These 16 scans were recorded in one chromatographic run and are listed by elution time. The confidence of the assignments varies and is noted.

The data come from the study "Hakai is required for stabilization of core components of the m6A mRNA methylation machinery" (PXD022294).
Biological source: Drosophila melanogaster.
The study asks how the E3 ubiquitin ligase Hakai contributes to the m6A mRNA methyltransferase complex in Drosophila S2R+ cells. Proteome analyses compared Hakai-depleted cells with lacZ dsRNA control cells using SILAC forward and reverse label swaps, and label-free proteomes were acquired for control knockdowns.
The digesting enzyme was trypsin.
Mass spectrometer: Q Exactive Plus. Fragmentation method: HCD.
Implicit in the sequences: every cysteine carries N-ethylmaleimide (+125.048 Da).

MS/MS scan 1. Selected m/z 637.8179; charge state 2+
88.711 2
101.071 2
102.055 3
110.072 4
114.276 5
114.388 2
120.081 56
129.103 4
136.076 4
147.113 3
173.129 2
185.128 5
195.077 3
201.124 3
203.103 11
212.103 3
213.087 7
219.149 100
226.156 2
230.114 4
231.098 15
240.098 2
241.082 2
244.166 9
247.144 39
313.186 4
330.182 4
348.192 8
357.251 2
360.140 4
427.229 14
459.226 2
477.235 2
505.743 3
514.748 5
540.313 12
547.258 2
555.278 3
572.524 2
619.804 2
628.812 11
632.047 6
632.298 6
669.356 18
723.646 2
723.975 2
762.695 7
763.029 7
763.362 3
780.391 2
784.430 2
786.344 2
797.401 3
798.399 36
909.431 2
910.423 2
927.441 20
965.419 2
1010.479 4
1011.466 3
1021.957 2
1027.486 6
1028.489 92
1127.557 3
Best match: FVTEEELNQR(+10) - 99%
Mods: a heavy SILAC label on R10; Matched intensity: 82%; Bond coverage: 9 of 9
Ion assignments: y1+ = 185.128, y2+ = 313.186, y3+ = 427.229, y4+ = 540.313, y5+ = 669.356, y6+ = 798.399, y7+ = 927.441, y8+ = 1028.489, y8++ = 514.748, y9+ = 1127.557, b2+ = 247.144, b3+ = 348.192, b4+ = 477.235, y6-H2O+ = 780.391, y7-H2O+ = 909.431, y7-NH3+ = 910.423, y8-H2O+ = 1010.479, y8-NH3+ = 1011.466, y8-H2O++ = 505.743, y9-H2O++ = 555.278, b3-H2O+ = 330.182, b4-H2O+ = 459.226, a2+ = 219.149, precursor-H2O++ = 628.812, internal VT-CO = 173.129, internal VT = 201.124, internal TE-CO = 203.103, internal TE-H2O = 213.087, internal TE = 231.098, internal TEE = 360.140, imm. Q = 101.071, imm. E = 102.055, imm. F = 120.081

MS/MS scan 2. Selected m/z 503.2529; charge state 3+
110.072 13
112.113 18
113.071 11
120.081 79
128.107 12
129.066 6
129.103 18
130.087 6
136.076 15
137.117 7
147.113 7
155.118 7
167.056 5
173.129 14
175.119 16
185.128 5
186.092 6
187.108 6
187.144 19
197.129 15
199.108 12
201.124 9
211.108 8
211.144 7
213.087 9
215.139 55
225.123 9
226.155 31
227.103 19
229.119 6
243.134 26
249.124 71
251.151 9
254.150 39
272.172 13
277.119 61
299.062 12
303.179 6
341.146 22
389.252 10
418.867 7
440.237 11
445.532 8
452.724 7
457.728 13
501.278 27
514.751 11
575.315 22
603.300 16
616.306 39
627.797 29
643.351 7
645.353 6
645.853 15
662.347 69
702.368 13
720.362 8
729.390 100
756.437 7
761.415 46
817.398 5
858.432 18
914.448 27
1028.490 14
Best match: (+26)-LNPENPDVYHQR - 80%
Ion assignments: y1+ = 175.119, y2+ = 303.179, y3+ = 440.237, y4+ = 603.300, y5+ = 702.368, y6+ = 817.398, y7+ = 914.448, y7++ = 457.728, y8+ = 1028.490, y8++ = 514.751, y10++ = 627.797, y10+++ = 418.867, b2+ = 254.150, a1+ = 112.113, a2+ = 226.155, internal NPE = 341.146, imm. H = 110.072, imm. Y = 136.076

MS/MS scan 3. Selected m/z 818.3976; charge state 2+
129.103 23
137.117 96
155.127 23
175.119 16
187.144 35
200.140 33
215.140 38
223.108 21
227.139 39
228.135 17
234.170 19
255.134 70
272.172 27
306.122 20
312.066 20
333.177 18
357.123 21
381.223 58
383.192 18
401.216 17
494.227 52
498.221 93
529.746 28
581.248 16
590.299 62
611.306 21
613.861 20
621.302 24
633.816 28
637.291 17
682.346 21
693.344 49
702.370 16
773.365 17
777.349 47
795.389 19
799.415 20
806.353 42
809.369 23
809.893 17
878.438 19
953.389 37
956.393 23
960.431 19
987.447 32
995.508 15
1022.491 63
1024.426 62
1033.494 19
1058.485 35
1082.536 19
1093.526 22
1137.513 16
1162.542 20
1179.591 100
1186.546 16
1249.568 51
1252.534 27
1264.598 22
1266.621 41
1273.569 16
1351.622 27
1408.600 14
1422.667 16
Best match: SYK(+8)SEADFEIDTSK(+8) - 60%
Ion assignments: y1+ = 155.127, y9+ = 1033.494, y10+ = 1162.542, y11+ = 1249.568, y12++ = 693.344, y1-H2O+ = 137.117, y6-H2O+ = 682.346, a2+ = 223.108

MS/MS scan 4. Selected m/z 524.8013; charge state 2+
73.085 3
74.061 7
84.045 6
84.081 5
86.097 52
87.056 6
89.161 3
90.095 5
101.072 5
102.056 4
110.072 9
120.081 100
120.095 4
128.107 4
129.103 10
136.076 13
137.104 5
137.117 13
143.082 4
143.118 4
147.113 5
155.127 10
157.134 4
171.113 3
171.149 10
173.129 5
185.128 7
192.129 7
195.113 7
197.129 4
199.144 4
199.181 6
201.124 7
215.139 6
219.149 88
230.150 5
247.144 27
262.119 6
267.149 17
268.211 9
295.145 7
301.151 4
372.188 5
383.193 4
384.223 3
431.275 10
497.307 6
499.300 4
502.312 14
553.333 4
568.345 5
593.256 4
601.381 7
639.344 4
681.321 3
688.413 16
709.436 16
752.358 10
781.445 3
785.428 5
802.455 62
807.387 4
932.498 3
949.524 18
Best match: VFNSVAYLK(+8) - 99%
Mods: a heavy SILAC label on K9; Matched intensity: 66%; Bond coverage: 8 of 8
Ion assignments: y1+ = 155.127, y2+ = 268.211, y3+ = 431.275, y4+ = 502.312, y5+ = 601.381, y6+ = 688.413, y7+ = 802.455, y8+ = 949.524, b2+ = 247.144, y1-H2O+ = 137.117, y7-NH3+ = 785.428, y8-NH3+ = 932.498, a2+ = 219.149, internal VA-CO = 143.118, internal VA = 171.113, internal FN = 262.119, internal NSV = 301.151, internal NSVA = 372.188, imm. L/I = 86.097, imm. N = 87.056, imm. F = 120.081, imm. Y = 136.076

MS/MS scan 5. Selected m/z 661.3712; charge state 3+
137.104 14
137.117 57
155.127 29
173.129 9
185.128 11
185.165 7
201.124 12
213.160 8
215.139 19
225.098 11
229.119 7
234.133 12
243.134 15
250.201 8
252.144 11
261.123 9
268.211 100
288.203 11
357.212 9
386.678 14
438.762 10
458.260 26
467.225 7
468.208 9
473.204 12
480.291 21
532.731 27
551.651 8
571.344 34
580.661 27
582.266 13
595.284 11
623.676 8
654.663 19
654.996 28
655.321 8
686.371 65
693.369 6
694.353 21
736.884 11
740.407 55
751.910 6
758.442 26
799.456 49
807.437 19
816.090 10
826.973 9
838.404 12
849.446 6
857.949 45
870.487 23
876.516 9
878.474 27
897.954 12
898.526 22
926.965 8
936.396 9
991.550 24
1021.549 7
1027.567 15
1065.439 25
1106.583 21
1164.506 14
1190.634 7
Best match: LESHGAVLALDK(+8)PYPDIK(+8) - 99%
Mods: a heavy SILAC label on K12 and a heavy SILAC label on K18; Matched intensity: 58%; Bond coverage: 14 of 17
Ion assignments: y1+ = 155.127, y2+ = 268.211, y4+ = 480.291, y6+ = 740.407, y7+ = 876.516, y7++ = 438.762, y14++ = 758.442, y15++ = 826.973, y15+++ = 551.651, y16++ = 870.487, y16+++ = 580.661, y17+++ = 623.676, b2+ = 243.134, b4+ = 467.225, b6+ = 595.284, b7+ = 694.353, b8+ = 807.437, b9+ = 878.474, b10+ = 991.550, b11+ = 1106.583, b14++ = 751.910, b16++ = 857.949, y1-H2O+ = 137.117, y2-H2O+ = 250.201, a2+ = 215.139, internal LA = 185.128, internal VL-CO = 185.165, internal LD-CO = 201.124, internal VL = 213.160, internal SH = 225.098, internal LD = 229.119, internal DK(+8) = 252.144, internal PY = 261.123, internal PYPD = 473.204

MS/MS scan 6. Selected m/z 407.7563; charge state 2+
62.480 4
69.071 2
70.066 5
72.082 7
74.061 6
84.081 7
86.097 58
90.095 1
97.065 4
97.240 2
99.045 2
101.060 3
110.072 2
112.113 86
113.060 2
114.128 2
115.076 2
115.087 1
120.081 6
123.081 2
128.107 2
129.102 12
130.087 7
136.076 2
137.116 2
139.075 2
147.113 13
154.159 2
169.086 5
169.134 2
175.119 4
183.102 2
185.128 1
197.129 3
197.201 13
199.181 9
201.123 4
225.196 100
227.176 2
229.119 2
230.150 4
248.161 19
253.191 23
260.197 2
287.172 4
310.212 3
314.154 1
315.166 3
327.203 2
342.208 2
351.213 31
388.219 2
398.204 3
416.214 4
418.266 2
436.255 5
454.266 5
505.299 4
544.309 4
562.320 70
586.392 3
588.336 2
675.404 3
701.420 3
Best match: (+26)-ILGSGLTK - 80%
Ion assignments: y1+ = 147.113, y2+ = 248.161, y4+ = 418.266, y5+ = 505.299, y6+ = 562.320, y7+ = 675.404, b2+ = 253.191, b3+ = 310.212, b5+ = 454.266, y1-H2O+ = 129.102, y1-NH3+ = 130.087, y2-H2O+ = 230.150, y4-NH3++ = 201.123, y6-H2O+ = 544.309, b5-H2O+ = 436.255, a1+ = 112.113, a2+ = 225.196, internal LGSG = 315.166, imm. T = 74.061, imm. K-NH3 = 84.081, imm. L/I = 86.097

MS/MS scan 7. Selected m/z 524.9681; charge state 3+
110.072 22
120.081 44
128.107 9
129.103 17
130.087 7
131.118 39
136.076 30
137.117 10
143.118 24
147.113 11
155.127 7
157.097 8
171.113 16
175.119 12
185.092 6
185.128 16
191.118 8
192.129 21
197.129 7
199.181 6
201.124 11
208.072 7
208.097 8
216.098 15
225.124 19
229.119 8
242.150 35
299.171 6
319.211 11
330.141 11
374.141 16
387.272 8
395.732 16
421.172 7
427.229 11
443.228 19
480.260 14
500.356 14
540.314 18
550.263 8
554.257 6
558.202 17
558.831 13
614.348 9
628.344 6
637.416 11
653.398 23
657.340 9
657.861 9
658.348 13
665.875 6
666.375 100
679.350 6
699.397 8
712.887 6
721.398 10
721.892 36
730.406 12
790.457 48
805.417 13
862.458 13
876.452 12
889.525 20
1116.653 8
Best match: LQSQNLVHLLQNR(+10) - 99%
Mods: a heavy SILAC label on R13; Matched intensity: 48%; Bond coverage: 10 of 12
Ion assignments: y1+ = 185.128, y2+ = 299.171, y3+ = 427.229, y4+ = 540.314, y5+ = 653.398, y6+ = 790.457, y6++ = 395.732, y7+ = 889.525, y9+ = 1116.653, y9++ = 558.831, y11++ = 666.375, y12++ = 730.406, b2+ = 242.150, y10-NH3++ = 614.348, y11-NH3++ = 657.861, y12-H2O++ = 721.398, y12-NH3++ = 721.892, b2-NH3+ = 225.124, b5-NH3+ = 554.257, internal QS = 216.098, internal SQN = 330.141, internal SQNL = 443.228, imm. H = 110.072

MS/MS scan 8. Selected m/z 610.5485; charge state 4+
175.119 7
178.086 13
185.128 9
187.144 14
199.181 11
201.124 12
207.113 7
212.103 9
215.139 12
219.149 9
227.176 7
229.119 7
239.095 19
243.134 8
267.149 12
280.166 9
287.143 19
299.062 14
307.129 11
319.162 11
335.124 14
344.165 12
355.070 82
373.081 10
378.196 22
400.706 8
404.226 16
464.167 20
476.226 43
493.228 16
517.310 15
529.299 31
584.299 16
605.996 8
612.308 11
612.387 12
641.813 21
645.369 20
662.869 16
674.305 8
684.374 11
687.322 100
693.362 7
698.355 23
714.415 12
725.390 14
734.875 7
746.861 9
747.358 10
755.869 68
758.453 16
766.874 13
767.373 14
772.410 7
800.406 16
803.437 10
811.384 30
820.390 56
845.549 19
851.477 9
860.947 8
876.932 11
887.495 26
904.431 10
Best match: GRDFPNIEDLDNW(ox)HGKPLGDK - 75%
Ion assignments: y3+ = 319.162, y5+ = 529.299, y7+ = 714.415, y8+ = 851.477, y10++ = 584.299, y11++ = 641.813, y12++ = 698.355, y13++ = 755.869, y14++ = 820.390, y15++ = 876.932, b4+ = 476.226, b5++ = 287.143, b6+ = 687.322, b6++ = 344.165, b7+ = 800.406, b7++ = 400.706, y13-H2O++ = 746.861, y13-NH3++ = 747.358, y14-H2O++ = 811.384, a7+ = 772.410, internal DL-CO = 201.124, internal PN = 212.103, internal IE-CO = 215.139, internal DL = 229.119, internal IE = 243.134

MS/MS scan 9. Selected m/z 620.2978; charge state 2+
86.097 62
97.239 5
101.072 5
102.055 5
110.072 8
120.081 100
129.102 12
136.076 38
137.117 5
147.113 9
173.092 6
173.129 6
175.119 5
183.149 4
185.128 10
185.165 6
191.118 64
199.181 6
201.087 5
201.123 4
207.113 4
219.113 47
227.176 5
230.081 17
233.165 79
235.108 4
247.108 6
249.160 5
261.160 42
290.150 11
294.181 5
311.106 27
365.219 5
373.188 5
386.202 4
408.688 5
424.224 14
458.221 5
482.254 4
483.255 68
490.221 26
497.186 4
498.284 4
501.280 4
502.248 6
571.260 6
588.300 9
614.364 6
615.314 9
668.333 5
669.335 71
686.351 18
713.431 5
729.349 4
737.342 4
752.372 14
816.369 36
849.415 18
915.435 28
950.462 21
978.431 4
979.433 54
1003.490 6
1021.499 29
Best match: FLYM(ox)WPNSR(+10) - 99%
Mods: oxidation on M4 and a heavy SILAC label on R9; Matched intensity: 63%; Bond coverage: 6 of 8
Ion assignments: y1+ = 185.128, y3+ = 386.202, y4+ = 483.255, y5+ = 669.335, y6+ = 816.369, y6++ = 408.688, y7+ = 979.433, y7++ = 490.221, b2+ = 261.160, b3+ = 424.224, b4+ = 571.260, y6-CH4SO+ = 752.372, y7-CH4SO+ = 915.435, y7-CH4SO++ = 458.221, a2+ = 233.165, precursor-CH4SO++ = 588.300, internal YM(ox) = 311.106, internal YM(ox)W = 497.186, imm. L/I = 86.097, imm. F = 120.081, imm. Y = 136.076

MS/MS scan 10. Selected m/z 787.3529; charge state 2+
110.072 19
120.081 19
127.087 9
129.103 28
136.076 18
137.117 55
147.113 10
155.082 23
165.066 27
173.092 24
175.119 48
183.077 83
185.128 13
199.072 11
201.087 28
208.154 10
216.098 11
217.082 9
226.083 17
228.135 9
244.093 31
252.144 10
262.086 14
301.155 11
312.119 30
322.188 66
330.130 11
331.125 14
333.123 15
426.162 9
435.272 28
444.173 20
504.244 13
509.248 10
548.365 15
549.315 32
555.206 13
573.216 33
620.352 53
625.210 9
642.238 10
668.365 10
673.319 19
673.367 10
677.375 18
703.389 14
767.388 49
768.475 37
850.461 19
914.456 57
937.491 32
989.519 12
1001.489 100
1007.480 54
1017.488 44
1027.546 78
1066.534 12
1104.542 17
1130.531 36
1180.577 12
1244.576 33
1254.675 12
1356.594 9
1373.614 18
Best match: (ac)-ASENESFM(ox)ANIFR - 80%
Ion assignments: y1+ = 175.119, y2+ = 322.188, y3+ = 435.272, y4+ = 549.315, y5+ = 620.352, y6+ = 767.388, y7+ = 914.456, y8+ = 1001.489, y9+ = 1130.531, y10+ = 1244.576, y11+ = 1373.614, b2+ = 201.087, b3+ = 330.130, b4+ = 444.173, b5+ = 573.216, y6-CH4SO+ = 703.389, y7-CH4SO+ = 850.461, y8-CH4SO+ = 937.491, y9-CH4SO+ = 1066.534, y10-CH4SO+ = 1180.577, y11-NH3+ = 1356.594, b2-H2O+ = 183.077, b3-H2O+ = 312.119, b4-H2O+ = 426.162, b5-H2O+ = 555.206, b6-H2O+ = 642.238, a2+ = 173.092, internal SE-H2O = 199.072, internal EN-CO = 216.098, internal SE = 217.082, internal EN-H2O = 226.083, internal NI = 228.135, internal EN = 244.093, internal SEN = 331.125, internal M(ox)AN = 333.123, imm. F = 120.081

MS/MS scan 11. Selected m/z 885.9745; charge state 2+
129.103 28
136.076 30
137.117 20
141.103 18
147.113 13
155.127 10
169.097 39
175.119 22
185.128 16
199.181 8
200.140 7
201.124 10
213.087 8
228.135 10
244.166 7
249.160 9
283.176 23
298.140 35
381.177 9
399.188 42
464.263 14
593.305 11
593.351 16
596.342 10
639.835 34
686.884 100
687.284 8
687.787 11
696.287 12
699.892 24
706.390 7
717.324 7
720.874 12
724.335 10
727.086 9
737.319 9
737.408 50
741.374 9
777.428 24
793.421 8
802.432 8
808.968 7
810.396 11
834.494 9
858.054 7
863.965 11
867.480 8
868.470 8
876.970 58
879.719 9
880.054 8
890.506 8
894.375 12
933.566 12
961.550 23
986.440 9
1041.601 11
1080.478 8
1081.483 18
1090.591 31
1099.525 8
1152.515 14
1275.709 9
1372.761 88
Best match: (+26)-AAETPGKEAIAIEAFAR - 90%
Mods: an acetaldehyde adduct on the N-terminus; Matched intensity: 57%; Bond coverage: 12 of 16
Ion assignments: y1+ = 175.119, y4+ = 464.263, y5+ = 593.305, y6+ = 706.390, y7+ = 777.428, y8+ = 890.506, y9+ = 961.550, y10+ = 1090.591, y12+ = 1275.709, y13+ = 1372.761, y13++ = 686.884, y14++ = 737.408, b2+ = 169.097, b3+ = 298.140, b4+ = 399.188, b8+ = 810.396, y15-NH3++ = 793.421, b4-H2O+ = 381.177, a2+ = 141.103, precursor-H2O++ = 876.970, internal AI = 185.128, internal PGK = 283.176, internal PGKEAI = 596.342

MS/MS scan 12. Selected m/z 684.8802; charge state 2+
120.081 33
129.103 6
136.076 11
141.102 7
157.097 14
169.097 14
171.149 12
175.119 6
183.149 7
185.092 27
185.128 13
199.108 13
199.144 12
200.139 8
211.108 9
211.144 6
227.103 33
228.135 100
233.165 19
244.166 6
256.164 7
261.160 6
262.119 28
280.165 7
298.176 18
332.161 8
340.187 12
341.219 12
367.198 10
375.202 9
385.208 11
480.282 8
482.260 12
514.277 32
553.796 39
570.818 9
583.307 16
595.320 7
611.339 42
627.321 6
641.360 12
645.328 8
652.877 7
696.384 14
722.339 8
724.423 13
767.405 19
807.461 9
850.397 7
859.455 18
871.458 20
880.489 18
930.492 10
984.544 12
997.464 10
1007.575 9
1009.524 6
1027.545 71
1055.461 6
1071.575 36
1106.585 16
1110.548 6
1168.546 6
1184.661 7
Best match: SPISLM(ox)IPITDR(+10) - 99%
Mods: oxidation on M6 and a heavy SILAC label on R12; Matched intensity: 29%; Bond coverage: 8 of 11
Ion assignments: y1+ = 185.128, y5+ = 611.339, y6+ = 724.423, y7+ = 871.458, y8+ = 984.544, y9+ = 1071.575, y10+ = 1184.661, y11++ = 641.360, b2+ = 185.092, b3+ = 298.176, b4+ = 385.208, b6+ = 645.328, y7-CH4SO+ = 807.461, y9-CH4SO+ = 1007.575, b3-H2O+ = 280.165, b4-H2O+ = 367.198, b5-H2O+ = 480.282, b6-H2O+ = 627.321, a2+ = 157.097, precursor-CH4SO++ = 652.877

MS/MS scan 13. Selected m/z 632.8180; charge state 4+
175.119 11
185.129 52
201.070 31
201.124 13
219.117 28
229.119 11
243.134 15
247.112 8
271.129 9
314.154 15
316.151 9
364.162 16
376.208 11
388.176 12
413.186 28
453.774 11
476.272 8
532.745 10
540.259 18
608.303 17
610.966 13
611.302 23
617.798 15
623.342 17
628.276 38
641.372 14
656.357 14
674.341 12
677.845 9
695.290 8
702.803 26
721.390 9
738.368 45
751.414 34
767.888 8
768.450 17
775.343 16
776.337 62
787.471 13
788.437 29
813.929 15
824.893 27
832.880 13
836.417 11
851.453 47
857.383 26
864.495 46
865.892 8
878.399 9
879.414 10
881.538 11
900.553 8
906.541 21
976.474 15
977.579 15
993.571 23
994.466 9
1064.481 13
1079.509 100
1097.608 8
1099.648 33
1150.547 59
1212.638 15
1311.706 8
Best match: not identified

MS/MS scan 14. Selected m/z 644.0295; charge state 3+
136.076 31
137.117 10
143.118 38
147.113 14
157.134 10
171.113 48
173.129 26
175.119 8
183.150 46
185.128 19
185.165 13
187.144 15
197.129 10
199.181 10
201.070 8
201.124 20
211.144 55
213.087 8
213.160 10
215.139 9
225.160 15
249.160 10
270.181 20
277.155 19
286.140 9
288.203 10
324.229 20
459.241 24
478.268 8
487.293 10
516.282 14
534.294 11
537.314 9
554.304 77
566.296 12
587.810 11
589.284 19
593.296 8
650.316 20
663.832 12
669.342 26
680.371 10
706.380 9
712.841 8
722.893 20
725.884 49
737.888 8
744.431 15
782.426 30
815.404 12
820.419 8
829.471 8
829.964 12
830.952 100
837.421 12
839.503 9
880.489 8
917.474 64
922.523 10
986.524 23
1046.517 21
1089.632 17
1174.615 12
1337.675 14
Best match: GLVPLIYKEPGLGDW(diox)LK - 90%
Mods: dioxidation on W15; Matched intensity: 69%; Bond coverage: 13 of 16
Ion assignments: y1+ = 147.113, y3+ = 478.268, y4+ = 593.296, y5+ = 650.316, y7+ = 820.419, y8+ = 917.474, y8++ = 459.241, y9+ = 1046.517, y10+ = 1174.615, y10++ = 587.810, y11+ = 1337.675, y11++ = 669.342, y12++ = 725.884, y13++ = 782.426, y14++ = 830.952, y14+++ = 554.304, y15++ = 880.489, b2+ = 171.113, b3+ = 270.181, a2+ = 143.118, internal PL-CO = 183.150, internal LV-CO = 185.165, internal VP = 197.129, internal PL = 211.144, internal LV = 213.160, internal IY-CO = 249.160, internal IY = 277.155, internal LGD = 286.140, internal PLI = 324.229, internal PLIY = 487.293, internal IYKE = 534.294, internal PLIYKE = 744.431, imm. Y = 136.076

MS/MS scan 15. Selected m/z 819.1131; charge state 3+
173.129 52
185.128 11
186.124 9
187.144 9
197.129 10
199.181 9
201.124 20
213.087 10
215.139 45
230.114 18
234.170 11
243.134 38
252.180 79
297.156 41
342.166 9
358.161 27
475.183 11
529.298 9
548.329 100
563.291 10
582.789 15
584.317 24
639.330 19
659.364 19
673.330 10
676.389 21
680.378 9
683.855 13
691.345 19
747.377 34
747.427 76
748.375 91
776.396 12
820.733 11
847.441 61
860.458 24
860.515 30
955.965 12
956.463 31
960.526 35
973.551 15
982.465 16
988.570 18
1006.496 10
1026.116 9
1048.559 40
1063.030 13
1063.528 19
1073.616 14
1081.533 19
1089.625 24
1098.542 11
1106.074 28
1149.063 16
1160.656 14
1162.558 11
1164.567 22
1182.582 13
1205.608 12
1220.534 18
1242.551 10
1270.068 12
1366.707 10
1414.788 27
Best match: SAFGSQLQYVTLATQIAQPAQPK(+8) - 99%
Mods: a heavy SILAC label on K23; Matched intensity: 38%; Bond coverage: 12 of 22
Ion assignments: y2+ = 252.180, y5+ = 548.329, y6+ = 676.389, y7+ = 747.427, y8+ = 860.515, y9+ = 988.570, y10+ = 1089.625, y11+ = 1160.656, b7+ = 691.345, b9+ = 982.465, b10+ = 1081.533, b11+ = 1182.582, b13+ = 1366.707, y2-H2O+ = 234.170, y6-NH3+ = 659.364, b7-H2O+ = 673.330, b10-H2O+ = 1063.528, b11-H2O+ = 1164.567, internal AQP = 297.156

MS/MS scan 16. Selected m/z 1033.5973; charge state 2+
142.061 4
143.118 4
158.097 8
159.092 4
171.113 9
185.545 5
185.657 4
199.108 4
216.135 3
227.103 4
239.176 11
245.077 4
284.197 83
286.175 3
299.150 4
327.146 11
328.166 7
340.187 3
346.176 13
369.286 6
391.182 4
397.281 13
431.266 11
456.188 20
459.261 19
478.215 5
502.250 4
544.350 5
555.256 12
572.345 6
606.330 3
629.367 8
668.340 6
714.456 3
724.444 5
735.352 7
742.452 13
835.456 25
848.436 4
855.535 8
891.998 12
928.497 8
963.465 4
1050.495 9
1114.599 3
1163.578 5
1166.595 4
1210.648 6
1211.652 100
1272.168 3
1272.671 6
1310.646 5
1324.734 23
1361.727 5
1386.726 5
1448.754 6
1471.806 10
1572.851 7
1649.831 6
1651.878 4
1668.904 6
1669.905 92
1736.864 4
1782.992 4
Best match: GLILPTFLPSVAELLSETR(+10) - 99%
Mods: a heavy SILAC label on R19; Matched intensity: 68%; Bond coverage: 11 of 18
Ion assignments: y2+ = 286.175, y4+ = 502.250, y8+ = 928.497, y10+ = 1114.599, y11+ = 1211.652, y11++ = 606.330, y12+ = 1324.734, y13+ = 1471.806, y14+ = 1572.851, y15+ = 1669.905, y15++ = 835.456, y16+ = 1782.992, y16++ = 891.998, b2+ = 171.113, b3+ = 284.197, b4+ = 397.281, b7+ = 742.452, b8+ = 855.535, b7-H2O+ = 724.444, a2+ = 143.118, a4+ = 369.286, a7+ = 714.456, internal PT = 199.108, internal PTF-H2O = 328.166, internal PTF = 346.176, internal LPTF = 459.261